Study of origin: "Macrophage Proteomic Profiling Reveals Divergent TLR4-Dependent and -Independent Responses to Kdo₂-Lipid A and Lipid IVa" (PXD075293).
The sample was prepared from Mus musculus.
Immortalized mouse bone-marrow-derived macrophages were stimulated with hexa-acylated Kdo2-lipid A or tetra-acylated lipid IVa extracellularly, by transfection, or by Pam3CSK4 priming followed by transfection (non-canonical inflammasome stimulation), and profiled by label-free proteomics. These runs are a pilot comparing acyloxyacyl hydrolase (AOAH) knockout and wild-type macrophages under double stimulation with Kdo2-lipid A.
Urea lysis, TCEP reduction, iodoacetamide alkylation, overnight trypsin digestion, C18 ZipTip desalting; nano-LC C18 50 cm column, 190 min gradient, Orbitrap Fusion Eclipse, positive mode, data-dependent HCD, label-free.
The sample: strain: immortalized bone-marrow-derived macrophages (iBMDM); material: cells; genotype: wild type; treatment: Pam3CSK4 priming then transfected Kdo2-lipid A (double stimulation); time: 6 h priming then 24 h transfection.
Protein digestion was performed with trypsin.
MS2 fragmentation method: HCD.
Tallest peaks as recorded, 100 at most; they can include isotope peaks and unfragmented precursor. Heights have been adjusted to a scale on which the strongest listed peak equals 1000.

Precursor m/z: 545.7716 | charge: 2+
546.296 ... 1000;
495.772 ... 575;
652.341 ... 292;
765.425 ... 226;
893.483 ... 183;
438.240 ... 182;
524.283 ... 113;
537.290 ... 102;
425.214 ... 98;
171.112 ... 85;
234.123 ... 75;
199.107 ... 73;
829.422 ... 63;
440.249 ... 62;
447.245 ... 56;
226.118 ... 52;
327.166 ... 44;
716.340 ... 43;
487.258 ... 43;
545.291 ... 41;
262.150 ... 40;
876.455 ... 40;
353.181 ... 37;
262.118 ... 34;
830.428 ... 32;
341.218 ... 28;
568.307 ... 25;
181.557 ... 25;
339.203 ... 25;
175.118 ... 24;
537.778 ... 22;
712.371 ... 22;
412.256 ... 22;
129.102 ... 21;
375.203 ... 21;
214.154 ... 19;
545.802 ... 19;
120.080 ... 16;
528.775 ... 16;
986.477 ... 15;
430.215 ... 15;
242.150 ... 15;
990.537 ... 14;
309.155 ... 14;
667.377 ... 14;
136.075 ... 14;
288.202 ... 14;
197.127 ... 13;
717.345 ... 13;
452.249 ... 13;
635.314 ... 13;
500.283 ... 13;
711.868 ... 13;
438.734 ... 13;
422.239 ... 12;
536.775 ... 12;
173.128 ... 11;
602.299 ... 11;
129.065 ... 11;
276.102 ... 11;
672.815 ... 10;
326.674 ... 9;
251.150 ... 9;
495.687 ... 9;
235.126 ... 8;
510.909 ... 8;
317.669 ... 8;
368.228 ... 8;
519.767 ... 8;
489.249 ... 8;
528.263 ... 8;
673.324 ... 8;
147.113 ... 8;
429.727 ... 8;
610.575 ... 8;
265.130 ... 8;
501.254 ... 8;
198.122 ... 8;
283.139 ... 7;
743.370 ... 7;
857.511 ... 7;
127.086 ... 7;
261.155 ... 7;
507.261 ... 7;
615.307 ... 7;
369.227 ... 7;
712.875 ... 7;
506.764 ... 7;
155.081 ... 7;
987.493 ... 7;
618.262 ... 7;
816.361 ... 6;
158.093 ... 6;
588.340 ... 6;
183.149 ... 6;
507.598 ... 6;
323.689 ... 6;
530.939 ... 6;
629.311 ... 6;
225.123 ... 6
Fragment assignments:
* 120.080 = imm F
* 129.102 = y1-H2O
* 147.113 = y1
* 234.123 = a2
* 235.126 = a2+i
* 262.118 = b2
* 341.218 = y3
* 375.203 = b3
* 489.249 = b4
* 501.254 = y4
* 602.299 = y5
* 716.340 = y6
* 717.345 = y6+i
* 829.422 = y7
* 830.428 = y7+i
Assignment: NFINTC[+57.0215]PPK
Probability correct: 90%
Formula: C48H75N13O14S
Calculated mass: 1089.5277 Da
Error: +0.9 ppm
Intensity explained: 9%
Bonds covered: 6 of 8
Protein's organism: Mus musculus